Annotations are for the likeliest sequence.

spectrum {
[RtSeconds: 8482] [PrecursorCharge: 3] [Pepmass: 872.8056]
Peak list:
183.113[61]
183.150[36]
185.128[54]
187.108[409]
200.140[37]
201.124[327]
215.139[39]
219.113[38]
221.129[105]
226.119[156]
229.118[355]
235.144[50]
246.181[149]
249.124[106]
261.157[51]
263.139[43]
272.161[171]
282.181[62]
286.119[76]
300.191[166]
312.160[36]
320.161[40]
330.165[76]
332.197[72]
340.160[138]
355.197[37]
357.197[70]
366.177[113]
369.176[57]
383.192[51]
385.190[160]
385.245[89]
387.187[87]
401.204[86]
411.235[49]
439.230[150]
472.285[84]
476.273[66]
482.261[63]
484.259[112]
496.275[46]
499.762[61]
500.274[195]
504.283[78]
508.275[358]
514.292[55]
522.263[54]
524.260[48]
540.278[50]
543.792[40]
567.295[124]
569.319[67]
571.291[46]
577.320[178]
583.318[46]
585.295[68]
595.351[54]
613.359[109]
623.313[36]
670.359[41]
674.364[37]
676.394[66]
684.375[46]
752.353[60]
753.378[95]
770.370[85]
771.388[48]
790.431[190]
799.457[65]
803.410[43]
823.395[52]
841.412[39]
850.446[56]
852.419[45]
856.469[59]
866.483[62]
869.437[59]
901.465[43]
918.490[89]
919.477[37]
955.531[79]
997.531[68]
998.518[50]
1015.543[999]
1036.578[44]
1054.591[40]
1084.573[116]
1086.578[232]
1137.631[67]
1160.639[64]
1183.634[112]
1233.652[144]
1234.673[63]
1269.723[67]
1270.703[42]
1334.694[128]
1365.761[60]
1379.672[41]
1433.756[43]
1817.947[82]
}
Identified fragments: a2 at 201.124; internal-FA at 219.113; internal-TF-CO at 221.129; internal-PQ at 226.119; b2 at 229.118; y2 at 246.181; internal-TF at 249.124; internal-TGI at 272.161; internal-IK(cm) at 300.191; internal-TFA at 320.161; b3 at 330.165; internal-PQN at 340.160; b4-H2O at 369.176; internal-PGMV at 385.190; internal-TGII at 385.245; b4 at 387.187; internal-ETGI at 401.204; internal-PQNV at 439.230; y4 at 476.273; b5-H2O at 482.261; internal-PGMVV at 484.259; y9-NH3++ at 499.762; b5 at 500.274; y9++ at 508.275; internal-PQNVT at 540.278; y10++ at 543.792; y5 at 577.320; b11-H2O++ at 583.318; b6-H2O at 595.351; b6 at 613.359; y6 at 676.394; y7 at 790.431; b7 at 799.457; y8-NH3 at 901.465; y8 at 918.490; y9-H2O at 997.531; y9-NH3 at 998.518; y9 at 1015.543; b10 at 1084.573; y10 at 1086.578; b11 at 1183.634; y11 at 1233.652; y12 at 1334.694; y13 at 1433.756; y17 at 1817.947
What it could be:
1) VETGIIK(cm)PGMVVTFAPQNVTTEVK 75%
Measured neutral mass: 2615.395 Da

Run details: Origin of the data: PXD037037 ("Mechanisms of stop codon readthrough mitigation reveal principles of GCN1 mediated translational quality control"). The study's record names Caenorhabditis elegans and Homo sapiens. enzyme=trypsin. The spectra come from Q Exactive HF, and fragmentation was by HCD.